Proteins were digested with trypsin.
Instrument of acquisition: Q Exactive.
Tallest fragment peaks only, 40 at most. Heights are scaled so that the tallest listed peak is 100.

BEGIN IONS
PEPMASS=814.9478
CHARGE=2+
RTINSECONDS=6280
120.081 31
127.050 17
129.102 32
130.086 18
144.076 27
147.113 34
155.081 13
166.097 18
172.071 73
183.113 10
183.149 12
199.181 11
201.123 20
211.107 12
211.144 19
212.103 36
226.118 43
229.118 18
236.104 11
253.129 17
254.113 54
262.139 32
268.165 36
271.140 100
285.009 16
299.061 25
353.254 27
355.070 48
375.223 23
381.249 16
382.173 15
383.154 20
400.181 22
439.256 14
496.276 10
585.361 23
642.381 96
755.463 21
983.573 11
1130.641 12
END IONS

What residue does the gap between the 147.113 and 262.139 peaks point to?
The observed gap, 115.026, agrees with the residue mass of aspartate (D), 115.027.

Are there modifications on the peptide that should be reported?
No reportable modification.

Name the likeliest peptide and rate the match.
NGVEVFDIIGPLIDK (0.99)

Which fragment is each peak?
271.140: b3, 642.381: y6, 172.071: b2, 254.113: b3-NH3, 268.165: int IGP, 147.113: y1, 129.102: y1-H2O, 262.139: y2, 120.081: Imm-F, 144.076: a2, 585.361: y5, 375.223: y3, 400.181: b4, 755.463: y7, 383.154: b4-NH3, 201.123: int VE-CO, 211.144: int PL, 229.118: int VE, 130.086: y1-NH3, 253.129: b3-H2O, 381.249: int IIGP, 382.173: b4-H2O, 439.256: int PLID, 155.081: int GP, 1130.641: y10, 211.107: int VE-H2O, 183.149: int PL-CO, 983.573: y9

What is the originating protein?
Putative pyruvate, phosphate dikinase regulatory protein (BG04_1536, A0A0B6AGQ5), residues 81 to 95.

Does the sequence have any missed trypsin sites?
The peptide contains none.

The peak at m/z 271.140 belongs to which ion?
m/z 271.140, ion b3, the first 3 residues (NGV), charge 1+.